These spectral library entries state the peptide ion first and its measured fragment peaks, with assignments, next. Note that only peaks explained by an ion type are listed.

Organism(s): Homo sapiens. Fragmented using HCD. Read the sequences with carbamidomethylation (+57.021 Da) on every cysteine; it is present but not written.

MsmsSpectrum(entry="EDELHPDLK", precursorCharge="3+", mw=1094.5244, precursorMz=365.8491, peaks=[(110.07, 72, "immonium H"), (129.10, 38, "y1-H2O+"), (130.09, 18, "y1-NH3+"), (147.11, 35, "y1+"), (213.09, 24, "PD internal"), (217.08, 9, "a2+"), (223.16, 6, "LH-CO internal"), (227.07, 24, "b2-H2O+"), (235.12, 5, "HP internal"), (236.64, 18, "y4++"), (242.19, 10, "y2-H2O+"), (243.17, 3, "y2-NH3+"), (245.08, 9, "b2+"), (251.15, 26, "LH internal"), (260.20, 100, "y2+"), (305.17, 22, "y5++"), (326.17, 11, "PDL internal"), (350.15, 21, "HPD internal"), (356.11, 3, "b3-H2O+"), (361.71, 8, "y6++"), (362.18, 31, "ELH-H2O internal"), (375.22, 11, "y3+"), (380.19, 12, "ELH internal"), (417.23, 20, "y7-H2O++"), (426.23, 4, "y7++"), (454.27, 5, "y4-H2O+"), (463.23, 11, "LHPD internal"), (472.28, 79, "y4+"), (483.75, 6, "y8++"), (495.22, 9, "DELH internal"), (591.33, 6, "y5-H2O+"), (609.34, 10, "y5+")])
Conf.: 0.99

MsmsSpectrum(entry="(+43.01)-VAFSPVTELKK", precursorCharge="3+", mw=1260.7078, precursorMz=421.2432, peaks=[(102.06, 2, "immonium E"), (115.09, 51, "a1+"), (120.08, 100, "immonium F"), (129.10, 62, "y1-H2O+"), (130.09, 8, "y1-NH3+"), (143.08, 30, "b1+"), (147.11, 10, "y1+"), (157.10, 8, "SP-CO internal"), (169.13, 21, "PV-CO internal"), (173.13, 2, "VT-CO internal"), (183.11, 2, "VT-H2O internal"), (185.09, 4, "SP internal"), (191.12, 39, "AF-CO internal"), (197.13, 8, "PV internal"), (201.12, 3, "VT internal"), (207.11, 10, "FS-CO internal"), (214.12, 7, "b2+"), (219.11, 15, "AF internal"), (231.10, 15, "TE internal"), (235.11, 7, "FS internal"), (242.19, 11, "LK internal"), (275.21, 9, "y2+"), (298.18, 4, "PVT internal"), (306.14, 3, "AFS internal"), (344.18, 7, "TEL internal"), (388.29, 10, "y3+"), (407.75, 13, "y7++"), (427.22, 9, "PVTE internal"), (442.27, 2, "y8-H2O++"), (443.25, 2, "VTEL internal"), (451.27, 3, "y8++"), (517.34, 2, "y4+"), (540.30, 5, "PVTEL internal"), (618.38, 20, "y5+"), (717.45, 8, "y6+"), (814.50, 15, "y7+"), (901.53, 8, "y8+")])
Conf.: 0.99

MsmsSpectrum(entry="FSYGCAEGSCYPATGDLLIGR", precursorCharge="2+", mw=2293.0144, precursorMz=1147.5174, peaks=[(120.08, 23, "immonium F"), (136.08, 21, "immonium Y"), (175.12, 3, "y1+"), (223.11, 12, "SY-CO internal"), (232.14, 44, "y2+"), (251.10, 12, "SY internal"), (258.11, 3, "AEG internal"), (345.23, 19, "y3+"), (398.17, 3, "b3+"), (458.31, 14, "y4+"), (571.39, 21, "y5+"), (743.44, 13, "y7+"), (815.31, 4, "b7+"), (844.50, 14, "y8+"), (915.52, 3, "y9+"), (1012.58, 100, "y10+"), (1175.64, 23, "y11+"), (1335.67, 16, "y12+"), (1422.70, 14, "y13+"), (1479.72, 40, "y14+"), (1590.74, 3, "y15-H2O+"), (1608.76, 17, "y15+"), (1679.82, 13, "y16+")])
Conf.: 0.99

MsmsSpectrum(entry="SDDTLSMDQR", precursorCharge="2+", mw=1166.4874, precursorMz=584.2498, peaks=[(86.10, 28, "immonium L/I"), (101.07, 6, "immonium Q"), (175.07, 15, "a2+"), (175.12, 16, "y1+"), (189.09, 6, "DT-CO internal"), (199.07, 5, "DT-H2O internal"), (203.07, 32, "b2+"), (217.08, 14, "DT internal"), (286.15, 5, "y2-NH3+"), (303.18, 64, "y2+"), (314.10, 4, "DDT-H2O internal"), (318.09, 21, "b3+"), (332.11, 4, "DDT internal"), (401.13, 19, "b4-H2O+"), (418.20, 8, "y3+"), (419.14, 16, "b4+"), (514.21, 5, "b5-H2O+"), (549.24, 17, "y4+"), (619.25, 4, "b6+"), (636.28, 100, "y5+"), (749.36, 44, "y6+"), (850.41, 23, "y7+"), (947.42, 4, "y8-H2O+"), (965.44, 21, "y8+")])
Conf.: 0.99

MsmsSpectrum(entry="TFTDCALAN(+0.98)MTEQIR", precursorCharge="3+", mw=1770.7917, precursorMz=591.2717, peaks=[(157.13, 7, "AL-CO internal"), (159.08, 26, "AN(+0.98)-CO internal"), (175.12, 29, "y1+"), (185.13, 9, "AL internal"), (187.07, 7, "AN(+0.98) internal"), (217.08, 9, "TD internal"), (221.13, 13, "a2+"), (249.12, 10, "b2+"), (288.20, 13, "y2+"), (300.16, 5, "LAN(+0.98) internal"), (346.14, 4, "FTD-H2O internal"), (364.15, 6, "FTD internal"), (399.23, 5, "y3-NH3+"), (416.26, 32, "y3+"), (437.71, 5, "y7-H2O++"), (527.29, 5, "y4-H2O+"), (545.30, 56, "y4+"), (628.34, 17, "y5-H2O+"), (646.35, 100, "y5+"), (678.25, 19, "b6-H2O+"), (696.26, 7, "b6+"), (759.38, 8, "y6-H2O+"), (777.39, 45, "y6+"), (791.34, 13, "b7-H2O+"), (809.35, 5, "b7+"), (874.41, 15, "y7-H2O+"), (892.42, 67, "y7+"), (945.45, 16, "y8-H2O+"), (963.46, 50, "y8+"), (1076.54, 13, "y9+")])
Conf.: 0.98